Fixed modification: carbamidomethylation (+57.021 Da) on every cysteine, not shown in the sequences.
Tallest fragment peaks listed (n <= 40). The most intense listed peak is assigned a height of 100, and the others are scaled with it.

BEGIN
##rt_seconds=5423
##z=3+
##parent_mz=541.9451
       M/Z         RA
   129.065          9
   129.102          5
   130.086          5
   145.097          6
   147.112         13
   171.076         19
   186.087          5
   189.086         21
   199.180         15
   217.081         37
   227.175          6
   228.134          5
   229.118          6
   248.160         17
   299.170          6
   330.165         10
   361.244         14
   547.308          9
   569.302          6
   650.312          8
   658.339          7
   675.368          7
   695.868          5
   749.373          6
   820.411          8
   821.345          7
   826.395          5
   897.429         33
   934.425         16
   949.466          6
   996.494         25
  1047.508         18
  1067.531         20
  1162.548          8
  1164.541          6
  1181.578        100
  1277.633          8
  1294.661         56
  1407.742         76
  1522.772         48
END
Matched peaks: 129.102 y1-H2O, 130.086 y1-NH3, 147.112 y1, 186.087 internal NA, 189.086 a2, 199.180 internal LI-CO, 217.081 b2, 227.175 internal LI, 228.134 internal IN, 229.118 internal DL, 248.160 y2, 299.170 internal INA, 330.165 b3, 361.244 y3, 547.308 y5, 658.339 y6-NH3, 675.368 y6, 695.868 y13-NH3++, 826.395 y7, 897.429 y8, 949.466 b9, 996.494 y9, 1067.531 y10, 1164.541 y11-NH3, 1181.578 y11, 1277.633 y12-NH3, 1294.661 y12, 1407.742 y13, 1522.772 y14
Peptide: TDLINAVAEQADLTK with a sodium ion in place of a proton (+21.982 Da) (unlocalised)
Estimated confidence: 90%
Alternative assignments: nothing close
Protein match: DNA-binding protein HU (hup, Q99U17) | Protein positions: 4-18

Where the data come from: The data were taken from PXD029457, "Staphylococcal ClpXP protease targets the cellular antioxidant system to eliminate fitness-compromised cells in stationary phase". This one is from Staphylococcus aureus. The study asks how Staphylococcus aureus maintains population fitness in stationary phase after growth with excess glucose, proposing that acetate-induced protein damage triggers ClpXP-dependent cell death by degrading antioxidant capacity. Proteomes of a clpP mutant and wild type were compared in stationary phase, with three biological replicates per group. For digestion, trypsin was used. Note that the instrument was Orbitrap Fusion Lumos.